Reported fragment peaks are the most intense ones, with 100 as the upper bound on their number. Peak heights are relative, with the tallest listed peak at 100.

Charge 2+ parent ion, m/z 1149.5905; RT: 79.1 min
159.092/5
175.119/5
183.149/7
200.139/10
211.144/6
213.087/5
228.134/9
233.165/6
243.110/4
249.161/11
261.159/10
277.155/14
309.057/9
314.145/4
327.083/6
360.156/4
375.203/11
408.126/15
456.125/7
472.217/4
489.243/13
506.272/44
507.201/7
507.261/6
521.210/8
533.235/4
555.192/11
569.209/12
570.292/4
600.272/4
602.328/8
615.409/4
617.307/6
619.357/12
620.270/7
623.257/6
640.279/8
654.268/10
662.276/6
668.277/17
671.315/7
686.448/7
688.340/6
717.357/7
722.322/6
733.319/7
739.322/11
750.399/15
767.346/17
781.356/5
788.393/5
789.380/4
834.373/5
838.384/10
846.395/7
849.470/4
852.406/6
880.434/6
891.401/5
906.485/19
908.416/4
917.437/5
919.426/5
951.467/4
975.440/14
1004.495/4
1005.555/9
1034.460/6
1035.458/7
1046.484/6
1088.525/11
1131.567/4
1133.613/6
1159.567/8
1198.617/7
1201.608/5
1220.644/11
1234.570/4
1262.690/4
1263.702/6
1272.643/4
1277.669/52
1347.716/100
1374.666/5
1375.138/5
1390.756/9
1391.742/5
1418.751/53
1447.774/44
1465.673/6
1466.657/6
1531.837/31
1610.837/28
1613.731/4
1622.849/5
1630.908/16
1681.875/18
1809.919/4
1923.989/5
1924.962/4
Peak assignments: 175.12 y1, 506.27 y4, 619.36 y5, 750.40 y6, 849.47 y7, 906.49 y8, 1005.56 y9, 1133.61 y10, 1220.64 y11, 1277.67 y12, 1390.76 y13, 1447.77 y14, 1610.84 y15, 1681.88 y16, 1809.92 y17, 1923.99 y18, 228.13 b2, 375.20 b3, 489.24 b4, 617.31 b5, 688.34 b6, 908.42 b8, 602.33 y5-NH3, 472.22 b4-NH3, 600.27 b5-NH3, 671.32 b6-NH3, 834.37 b7-NH3, 891.40 b8-NH3, 1004.50 b9-NH3, 1374.67 b13-H2O, 200.14 a2, 880.43 a8, 314.15 int. NQA
Putative peptide: NLFNQAYGIGSQVGVMLPFSR
Certainty: high, 99%
Runners-up: nothing close
Modified residues: none
Formula: C104H160N28O29S
Calculated mass: 2297.1627 Da
Cleavages seen: 17 of 20
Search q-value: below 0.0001
Precursor neutral mass: 2297.166 Da

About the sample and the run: The biological source of the sample is Maribacter sp. MAR_2009_72. Sample conditions: strain: MAR_2009_72 (DSM 29384); material: cells; medium: HaHa_100V with 0.3 g/L casamino acids; treatment: galactose; dose: 2 g/L; time: harvest at OD600 0.25. Proteolytic enzyme: trypsin. Spectra were acquired by HCD fragmentation; the instrument was Q Exactive HF.